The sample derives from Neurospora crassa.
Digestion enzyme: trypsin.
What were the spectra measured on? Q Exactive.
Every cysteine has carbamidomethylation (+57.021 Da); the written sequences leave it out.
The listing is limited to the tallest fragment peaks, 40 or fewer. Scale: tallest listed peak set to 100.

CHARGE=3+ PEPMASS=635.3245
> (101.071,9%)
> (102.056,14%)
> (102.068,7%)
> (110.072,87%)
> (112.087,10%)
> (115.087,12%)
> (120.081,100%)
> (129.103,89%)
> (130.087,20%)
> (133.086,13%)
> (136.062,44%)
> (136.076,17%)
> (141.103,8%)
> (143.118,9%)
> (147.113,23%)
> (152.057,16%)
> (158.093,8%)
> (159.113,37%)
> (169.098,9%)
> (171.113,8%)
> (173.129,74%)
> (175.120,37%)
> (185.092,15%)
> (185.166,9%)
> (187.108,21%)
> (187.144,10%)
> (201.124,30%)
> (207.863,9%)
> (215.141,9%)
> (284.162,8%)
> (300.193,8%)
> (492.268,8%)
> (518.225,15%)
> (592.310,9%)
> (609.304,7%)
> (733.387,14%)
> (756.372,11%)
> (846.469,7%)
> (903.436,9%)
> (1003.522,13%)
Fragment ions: 147.113 y1 +K, 609.304 y5, 756.372 y6 +F, 903.436 y7 +F, 187.108 b2 +SV, 300.193 b3 +I, 129.103 y1-H2O, 130.087 y1-NH3, 169.098 b2-H2O, 159.113 a2, 518.225 internal PSFAD, 120.081 imm F
Putative peptide: SVIAPSFADIFFNNSFK
Confidence in the match: probable, 90%
Molecular formula: C91H130N20O25
Calculated monoisotopic mass: 1902.9516 Da
Cleavages seen: 6 of 16
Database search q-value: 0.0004
From protein: 3-isopropylmalate dehydratase (leu-2, Q7RZ87)
Location: 638-654
Stretches of unproven order: S1-V2, A4-I10, N13-F16